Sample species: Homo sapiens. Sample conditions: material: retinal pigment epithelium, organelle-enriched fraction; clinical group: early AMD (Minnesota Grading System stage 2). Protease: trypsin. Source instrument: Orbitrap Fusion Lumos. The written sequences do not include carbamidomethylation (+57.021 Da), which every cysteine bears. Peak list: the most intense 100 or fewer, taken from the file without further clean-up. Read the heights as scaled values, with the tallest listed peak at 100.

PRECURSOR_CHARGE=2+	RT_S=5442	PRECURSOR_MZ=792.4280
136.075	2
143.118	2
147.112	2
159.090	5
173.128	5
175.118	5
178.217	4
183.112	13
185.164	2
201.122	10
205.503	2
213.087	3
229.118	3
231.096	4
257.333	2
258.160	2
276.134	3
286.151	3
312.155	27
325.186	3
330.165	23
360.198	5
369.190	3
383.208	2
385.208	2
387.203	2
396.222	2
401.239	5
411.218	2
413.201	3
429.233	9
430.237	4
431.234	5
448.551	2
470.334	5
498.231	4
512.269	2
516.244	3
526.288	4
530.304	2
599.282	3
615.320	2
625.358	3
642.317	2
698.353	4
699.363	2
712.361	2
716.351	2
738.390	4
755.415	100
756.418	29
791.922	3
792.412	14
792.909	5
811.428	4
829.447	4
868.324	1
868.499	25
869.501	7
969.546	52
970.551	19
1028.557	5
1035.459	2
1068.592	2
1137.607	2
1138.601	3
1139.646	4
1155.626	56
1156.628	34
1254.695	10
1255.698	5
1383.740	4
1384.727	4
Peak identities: y1 +R = 175.118; y3 +GQ = 360.198; y4 +A = 431.234; y5 +V = 530.304; y7 +PQ = 755.415; y8 +L = 868.499; y9 +T = 969.546; y10 +W = 1155.626; y11 +V = 1254.695; y12 +E = 1383.740; b2 +VT = 201.122; b3 +E = 330.165; b4 +V = 429.233; b5 +W = 615.320; b6 +T = 716.351; b7 +L = 829.447; y2-NH3 = 286.151; y7-NH3 = 738.390; y10-H2O = 1137.607; y10-NH3 = 1138.601; b2-H2O = 183.112; b3-H2O = 312.155; b4-H2O = 411.218; b6-H2O = 698.353; b7-H2O = 811.428; a2 = 173.128; a4 = 401.239; int TE-H2O = 213.087; int EV = 229.118; int TE = 231.096; int PQV = 325.186; int VWT-H2O = 369.190; int VWT = 387.203; int PQVA = 396.222; int TEVW = 516.244; imm W = 159.090; b4 13C = 430.237; b6-H2O 13C = 699.363; y7 13C = 756.418; y8 13C = 869.501; y9 13C = 970.551; y10 13C = 1156.628; y11 13C = 1255.698
Likeliest peptide: VTEVWTLPQVAGQR [0.99]
Modified residues: none
Formula: C71H114N20O21
Calculated mass: 1582.8467 Da
Error: -3.3 ppm
Matched intensity: 85%
Cleavages seen: 10 of 13
Source protein: Retinol-binding protein 3 (RBP3, P10745)
Observed mass: 1582.841 Da
Stretches of unproven order: V1-T2, P8-Q9, G12-Q13